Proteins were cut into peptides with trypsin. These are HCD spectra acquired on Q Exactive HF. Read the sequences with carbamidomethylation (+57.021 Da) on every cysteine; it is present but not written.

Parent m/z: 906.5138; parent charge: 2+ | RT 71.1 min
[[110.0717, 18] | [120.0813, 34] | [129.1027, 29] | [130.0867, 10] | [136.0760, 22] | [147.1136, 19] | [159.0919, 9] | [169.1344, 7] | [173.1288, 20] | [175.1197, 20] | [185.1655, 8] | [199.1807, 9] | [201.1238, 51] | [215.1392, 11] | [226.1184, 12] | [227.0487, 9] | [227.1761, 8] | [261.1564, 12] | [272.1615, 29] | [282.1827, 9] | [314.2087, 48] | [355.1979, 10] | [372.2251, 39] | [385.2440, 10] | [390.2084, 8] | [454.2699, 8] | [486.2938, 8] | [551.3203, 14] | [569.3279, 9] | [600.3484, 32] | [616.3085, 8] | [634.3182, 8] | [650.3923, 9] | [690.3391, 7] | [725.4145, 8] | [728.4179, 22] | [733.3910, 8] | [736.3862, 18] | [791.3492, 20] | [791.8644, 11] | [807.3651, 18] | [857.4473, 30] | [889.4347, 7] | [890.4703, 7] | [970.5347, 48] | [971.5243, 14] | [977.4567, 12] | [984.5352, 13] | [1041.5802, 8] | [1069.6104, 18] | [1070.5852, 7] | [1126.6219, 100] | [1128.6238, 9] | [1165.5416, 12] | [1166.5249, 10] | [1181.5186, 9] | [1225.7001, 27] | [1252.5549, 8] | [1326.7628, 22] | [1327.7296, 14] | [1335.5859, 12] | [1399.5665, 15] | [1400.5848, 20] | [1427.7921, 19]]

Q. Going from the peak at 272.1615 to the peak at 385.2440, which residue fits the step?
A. The observed gap, 113.0825, agrees with the residue mass of leucine or isoleucine (L/I), 113.0841.

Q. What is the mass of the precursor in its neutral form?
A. By the relation M = (m/z − 1.00728) × 2, M is 1811.013 Da.

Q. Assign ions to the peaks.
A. {"y1": 175.1197, "y4": 390.2084, "y6": 600.3484, "y7": 728.4179, "y8": 857.4473, "y9": 970.5347, "y10": 1069.6104, "y11": 1126.6219, "y12": 1225.7001, "y13": 1326.7628, "y14": 1427.7921, "b3": 272.1615, "b4": 385.2440, "b5": 486.2938, "b6-18": 569.3279, "b8-18": 725.4145, "internal PLGS": 355.1979}

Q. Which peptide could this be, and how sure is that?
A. SAILTTVGVLEQPLGSAR
Reliability: high, 98%
Likely also present: SLLVSMGM[+15.9949]EDVFDPQK (2+, m/z 906.43): y1 147.1136, b2 201.1238, b3 314.2087, y3 372.2251, y5 634.3182, y6 733.3910, y8 977.4567, y10 1181.5186